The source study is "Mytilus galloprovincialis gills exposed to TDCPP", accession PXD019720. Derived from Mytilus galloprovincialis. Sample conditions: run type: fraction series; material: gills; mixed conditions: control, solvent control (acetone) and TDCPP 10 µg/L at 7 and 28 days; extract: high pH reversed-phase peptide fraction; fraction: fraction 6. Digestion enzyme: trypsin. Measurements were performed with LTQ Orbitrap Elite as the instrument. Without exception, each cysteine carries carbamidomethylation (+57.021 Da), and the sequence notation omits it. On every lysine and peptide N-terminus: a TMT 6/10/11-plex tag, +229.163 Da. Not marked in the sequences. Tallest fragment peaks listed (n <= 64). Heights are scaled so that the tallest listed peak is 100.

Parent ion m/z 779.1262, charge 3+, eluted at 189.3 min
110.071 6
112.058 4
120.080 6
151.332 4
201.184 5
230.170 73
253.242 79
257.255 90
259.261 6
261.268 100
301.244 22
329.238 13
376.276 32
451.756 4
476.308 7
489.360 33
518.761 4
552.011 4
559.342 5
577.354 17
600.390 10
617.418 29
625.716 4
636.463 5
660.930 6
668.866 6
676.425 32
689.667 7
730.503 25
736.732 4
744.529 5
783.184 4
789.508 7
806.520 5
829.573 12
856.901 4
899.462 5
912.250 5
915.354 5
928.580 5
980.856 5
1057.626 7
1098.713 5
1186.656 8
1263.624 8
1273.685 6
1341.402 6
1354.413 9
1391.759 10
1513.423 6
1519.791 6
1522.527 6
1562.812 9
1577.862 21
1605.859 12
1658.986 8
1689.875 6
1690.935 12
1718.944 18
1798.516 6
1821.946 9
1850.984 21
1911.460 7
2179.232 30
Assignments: 376.276 -> y1 +K | 489.360 -> y2 +L | 617.418 -> y3 +Q | 730.503 -> y4 +L | 829.573 -> y5 +V | 329.238 -> b1 +V | 476.308 -> b2 +F | 577.354 -> b3 +T | 676.425 -> b4 +V | 789.508 -> b5 +L | 1605.859 -> b12 | 1718.944 -> b13 +L | 600.390 -> y3-NH3 | 559.342 -> b3-H2O | 928.580 -> b6-NH3 | 1057.626 -> b7-NH3 | 1186.656 -> b8-NH3 | 301.244 -> a1 | 120.080 -> F immonium | 230.170 -> cleaved tag
Candidates, best first:
  VFTVLREESESVLQLK: 0.99
PTMs: only the fixed ones; Molecular formula: C100[13C]8H181N23[15N]2O31; Theoretical neutral mass: 2334.3564 Da; Cleavages seen: 10 of 15; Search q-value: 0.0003; Protein match: Serine/threonine-protein phosphatase (MGAL_10B038442, A0A8B6EPD3); Organism: Mytilus galloprovincialis; Neutral mass: 2334.357 Da